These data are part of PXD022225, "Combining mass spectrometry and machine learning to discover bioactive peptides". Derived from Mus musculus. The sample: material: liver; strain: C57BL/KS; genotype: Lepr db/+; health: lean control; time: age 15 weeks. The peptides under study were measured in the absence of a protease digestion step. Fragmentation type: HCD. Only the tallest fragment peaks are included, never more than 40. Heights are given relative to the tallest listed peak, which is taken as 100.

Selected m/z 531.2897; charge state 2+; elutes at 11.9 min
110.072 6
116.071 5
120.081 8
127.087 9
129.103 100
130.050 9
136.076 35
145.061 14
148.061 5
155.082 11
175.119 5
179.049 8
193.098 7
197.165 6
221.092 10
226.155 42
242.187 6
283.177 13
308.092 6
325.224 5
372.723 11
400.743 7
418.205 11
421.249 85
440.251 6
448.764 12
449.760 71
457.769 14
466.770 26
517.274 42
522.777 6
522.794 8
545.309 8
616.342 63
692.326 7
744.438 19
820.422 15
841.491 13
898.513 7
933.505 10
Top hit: YGPKVVRNE
Probability: 99%
Mods: none | Calculated mass: 1060.5665 Da | Intensity explained: 69% | Bond coverage: 8 of 8 | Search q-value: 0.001 | Protein match: Fatty acid-binding protein, liver (Fabp1, P12710) | Taxon: Mus musculus
Labelled peaks: 148.06 -> y1, 418.21 -> y3, 517.27 -> y4, 616.34 -> y5, 744.44 -> y6, 372.72 -> y6 2+, 841.49 -> y7, 421.25 -> y7 2+, 898.51 -> y8, 449.76 -> y8 2+, 221.09 -> b2, 545.31 -> b5, 400.74 -> b7 2+, 457.77 -> b8 2+, 130.05 -> y1-H2O, 448.76 -> b8-H2O 2+, 193.10 -> a2, 522.78 -> prec-NH3 2+, 127.09 -> internal-GP-CO, 155.08 -> internal-GP, 226.16 -> internal-PK, 283.18 -> internal-GPK, 325.22 -> internal-PKV, 136.08 -> immonium Y